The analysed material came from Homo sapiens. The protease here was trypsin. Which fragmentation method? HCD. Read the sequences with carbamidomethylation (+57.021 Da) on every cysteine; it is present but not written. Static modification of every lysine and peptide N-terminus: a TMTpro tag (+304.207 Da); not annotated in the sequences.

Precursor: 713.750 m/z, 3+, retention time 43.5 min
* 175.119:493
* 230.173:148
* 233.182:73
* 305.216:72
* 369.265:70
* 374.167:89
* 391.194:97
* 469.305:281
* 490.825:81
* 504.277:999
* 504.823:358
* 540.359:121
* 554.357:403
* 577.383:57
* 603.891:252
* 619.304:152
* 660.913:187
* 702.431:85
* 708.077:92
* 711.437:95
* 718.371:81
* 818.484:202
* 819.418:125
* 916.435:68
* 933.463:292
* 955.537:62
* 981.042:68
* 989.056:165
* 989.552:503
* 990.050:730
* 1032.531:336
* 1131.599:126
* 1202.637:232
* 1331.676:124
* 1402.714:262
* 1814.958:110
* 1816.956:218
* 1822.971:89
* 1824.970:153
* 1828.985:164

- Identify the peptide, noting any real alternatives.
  {"KAEAVVNTVDISER": 0.99}

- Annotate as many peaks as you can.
  504.277: y4
175.119: y1
554.357: b5^2
504.823: b4^2
1032.531: y9
933.463: y8
469.305: b3^2
1402.714: y13
603.891: b6^2
1202.637: y11
818.484: b10^2
660.913: b7^2
619.304: y5
1131.599: y10
819.418: y7
1331.676: y12
391.194: y3
711.437: b8^2
708.077: precursor-NH3^3
374.167: y3-NH3
702.431: b8-H2O^2
718.371: y6
305.216: intact tag
369.265: b1^2
916.435: y8-NH3